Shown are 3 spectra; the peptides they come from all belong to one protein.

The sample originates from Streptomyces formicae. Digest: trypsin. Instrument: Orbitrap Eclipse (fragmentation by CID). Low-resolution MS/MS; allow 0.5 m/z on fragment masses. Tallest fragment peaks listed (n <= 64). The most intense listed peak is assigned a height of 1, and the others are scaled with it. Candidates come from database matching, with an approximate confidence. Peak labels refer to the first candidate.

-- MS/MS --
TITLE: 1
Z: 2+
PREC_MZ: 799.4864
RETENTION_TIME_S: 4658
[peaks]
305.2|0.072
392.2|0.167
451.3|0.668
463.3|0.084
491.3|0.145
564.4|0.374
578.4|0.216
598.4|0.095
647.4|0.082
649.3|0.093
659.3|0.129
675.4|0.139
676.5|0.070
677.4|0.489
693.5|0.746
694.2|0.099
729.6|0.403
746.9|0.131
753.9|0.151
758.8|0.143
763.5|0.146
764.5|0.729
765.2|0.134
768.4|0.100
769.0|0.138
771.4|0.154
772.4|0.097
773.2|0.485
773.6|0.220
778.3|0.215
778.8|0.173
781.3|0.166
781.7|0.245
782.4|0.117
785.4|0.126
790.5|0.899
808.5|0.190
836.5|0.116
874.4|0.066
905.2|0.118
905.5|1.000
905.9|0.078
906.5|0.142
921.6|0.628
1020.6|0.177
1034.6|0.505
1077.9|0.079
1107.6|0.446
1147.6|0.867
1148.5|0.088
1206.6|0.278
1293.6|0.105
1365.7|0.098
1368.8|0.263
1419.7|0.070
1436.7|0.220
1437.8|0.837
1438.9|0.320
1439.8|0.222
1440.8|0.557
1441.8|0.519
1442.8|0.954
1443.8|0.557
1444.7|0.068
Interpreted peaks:
- b6+, 905.5
- b8+, 1147.6
- y3+, 693.5
- y1+, 451.3
- y5+, 921.6
- b7+, 1034.6
- b4+, 677.4
- y7+, 1107.6
- y2+, 564.4
- y8+, 1206.6
- b3+, 578.4
- y4+, 808.5
- y6+, 1020.6
- b1+, 392.2
- b2+, 491.3
- y3-H2O+, 675.4
- b4-H2O+, 659.3
- b8+ M+1, 1148.5
- a2+, 463.3
Sequence: [TMTpro]-SVSVLDEIK[TMTpro]
Confidence: 99%

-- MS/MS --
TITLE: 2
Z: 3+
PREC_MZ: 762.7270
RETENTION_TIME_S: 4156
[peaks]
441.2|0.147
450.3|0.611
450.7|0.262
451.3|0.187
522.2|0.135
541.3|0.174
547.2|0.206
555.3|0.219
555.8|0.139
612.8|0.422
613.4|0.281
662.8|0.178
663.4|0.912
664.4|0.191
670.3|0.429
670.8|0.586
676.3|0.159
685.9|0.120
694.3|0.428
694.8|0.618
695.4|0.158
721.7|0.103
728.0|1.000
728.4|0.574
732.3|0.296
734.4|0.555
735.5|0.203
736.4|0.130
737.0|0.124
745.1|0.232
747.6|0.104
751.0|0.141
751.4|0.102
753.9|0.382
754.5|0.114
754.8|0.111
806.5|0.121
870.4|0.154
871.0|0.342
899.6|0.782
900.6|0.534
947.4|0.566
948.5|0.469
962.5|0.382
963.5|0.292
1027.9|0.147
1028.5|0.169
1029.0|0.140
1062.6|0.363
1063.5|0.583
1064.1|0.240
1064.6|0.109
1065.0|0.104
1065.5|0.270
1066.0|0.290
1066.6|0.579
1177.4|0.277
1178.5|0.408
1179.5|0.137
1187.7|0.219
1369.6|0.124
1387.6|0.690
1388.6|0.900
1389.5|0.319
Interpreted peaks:
- b4+, 663.4
- b6+, 899.6
- y12+, 1387.6
- y12++, 694.8
- b6++, 450.3
- b10++, 670.8
- y8+, 947.4
- b6+ M+1, 900.6
- b9++, 612.8
- y9+, 1062.6
- y10+, 1177.4
- b8++, 555.3
- y4+, 547.2
- b4+ M+1, 664.4
- b16++, 1028.5
- y5+, 676.3
- b14++, 870.4
- y12-H2O+, 1369.6
Sequence: [TMTpro]-TISGVHPIDDGTIEWEGR
Confidence: 99%

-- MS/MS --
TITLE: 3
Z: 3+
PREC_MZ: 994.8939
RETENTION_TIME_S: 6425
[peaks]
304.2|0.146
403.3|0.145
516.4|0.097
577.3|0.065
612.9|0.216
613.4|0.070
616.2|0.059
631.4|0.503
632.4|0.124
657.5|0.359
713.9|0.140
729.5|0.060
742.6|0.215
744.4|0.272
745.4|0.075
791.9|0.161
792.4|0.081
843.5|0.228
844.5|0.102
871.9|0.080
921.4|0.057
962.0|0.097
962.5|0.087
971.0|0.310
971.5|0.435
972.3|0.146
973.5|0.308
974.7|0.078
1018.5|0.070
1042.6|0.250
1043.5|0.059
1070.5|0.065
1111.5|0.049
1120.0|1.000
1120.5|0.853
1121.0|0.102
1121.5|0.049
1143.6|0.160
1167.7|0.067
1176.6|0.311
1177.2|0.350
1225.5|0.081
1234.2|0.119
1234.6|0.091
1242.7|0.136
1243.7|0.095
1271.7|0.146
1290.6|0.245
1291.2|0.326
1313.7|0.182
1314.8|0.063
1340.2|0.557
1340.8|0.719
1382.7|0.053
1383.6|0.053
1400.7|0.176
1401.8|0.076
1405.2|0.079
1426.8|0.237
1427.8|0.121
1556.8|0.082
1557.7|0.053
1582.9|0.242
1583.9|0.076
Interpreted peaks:
- b19++, 1120.0
- b23++, 1340.2
- y5+, 631.4
- y8+, 971.5
- b10++, 657.5
- b22++, 1291.2
- b20++, 1176.6
- b16++, 971.0
- b6+, 973.5
- y6+, 744.4
- y9+, 1042.6
- b13+, 1582.9
- b11+, 1426.8
- y7+, 843.5
- b12++, 742.6
- b10+, 1313.7
- y12+, 1400.7
- b13++, 791.9
- y10+, 1143.6
- y2+, 304.2
- y11+, 1271.7
- y8+ M+1, 972.3
- y3+, 403.3
- b11++, 713.9
- b9+, 1242.7
- y5+ M+1, 632.4
- b11+ M+1, 1427.8
- b21++, 1234.2
- y4+, 516.4
- b16-H2O++, 962.0
- b9+ M+1, 1243.7
- y14+, 1556.8
- b6+ M+1, 974.7
- y12+ M+1, 1401.8
- b13+ M+1, 1583.9
- y6+ M+1, 745.4
- y5-H2O+, 613.4
- b20-H2O++, 1167.7
- b10+ M+1, 1314.8
- b4+, 729.5
- y9+ M+1, 1043.5
- y12-H2O+, 1382.7
- y12-H2O+ M+1, 1383.6
- y14+ M+1, 1557.7
Sequence: [TMTpro]-VVILDEPTAALGVEQTAQVLDLVER
Confidence: 99%

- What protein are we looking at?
  Various polyols ABC transporter, ATP-binding component (KY5_6184, A0A291QHY3).

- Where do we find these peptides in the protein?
  TISGVHPIDDGTIEWEGR (54-71), SVSVLDEIK (113-121), VVILDEPTAALGVEQTAQVLDLVER (167-191).

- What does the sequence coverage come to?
  Coverage = 52/266 residues = 20%.